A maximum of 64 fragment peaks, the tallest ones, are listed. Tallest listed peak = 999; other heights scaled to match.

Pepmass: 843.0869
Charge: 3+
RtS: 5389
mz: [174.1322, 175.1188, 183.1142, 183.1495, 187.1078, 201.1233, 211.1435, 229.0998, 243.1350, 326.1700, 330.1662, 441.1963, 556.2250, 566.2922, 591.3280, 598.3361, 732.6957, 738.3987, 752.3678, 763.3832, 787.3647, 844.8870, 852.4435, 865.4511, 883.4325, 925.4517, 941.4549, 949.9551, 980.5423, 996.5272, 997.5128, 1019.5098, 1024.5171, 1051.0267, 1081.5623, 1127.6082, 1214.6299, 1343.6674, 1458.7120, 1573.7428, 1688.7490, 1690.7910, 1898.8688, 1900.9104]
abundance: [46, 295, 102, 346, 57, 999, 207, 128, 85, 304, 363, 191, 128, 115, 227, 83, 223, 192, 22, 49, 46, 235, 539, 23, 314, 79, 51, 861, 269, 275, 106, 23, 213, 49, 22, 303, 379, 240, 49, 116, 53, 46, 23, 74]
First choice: SLEVSLPLDDDESFKNFMATIR
Chance of being right: 99%
Alternatives: -
Molecular formula: C111H175N27O38S; Precursor mass error: +3.0 ppm; Cleavages seen: 14 of 21; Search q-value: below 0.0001; Observed mass: 2526.239 Da
Assignments: y1 at 175.12; y5 at 591.33; y6 at 738.40; y7 at 852.44; y8 at 980.54; y9 at 1127.61; y10 at 1214.63; y11 at 1343.67; y12 at 1458.71; y13 at 1573.74; y13^2 at 787.36; y14 at 1688.75; y14^2 at 844.89; y16 at 1898.87; y16^2 at 949.96; b2 at 201.12; b3 at 330.17; y16-NH3^2 at 941.45; b2-H2O at 183.11; LP-CO internal at 183.15; VS internal at 187.11; LP internal at 211.14; LE internal at 243.14; PLD internal at 326.17; PLDD internal at 441.20; PLDDD internal at 556.23

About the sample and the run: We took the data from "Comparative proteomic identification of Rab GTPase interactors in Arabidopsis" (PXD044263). Sample: Arabidopsis thaliana. Experimental condition: strain: Col-0; material: roots; treatment: naphthyl acetic acid; dose: 5 µM; time: 3 days after treatment (17 days growth); medium: 0.3x Murashige and Skoog, 1% sucrose, liquid; extract: anti-GFP co-immunoprecipitation of crosslinked microsomes. Cleaved with trypsin. Instrument of acquisition: Q Exactive.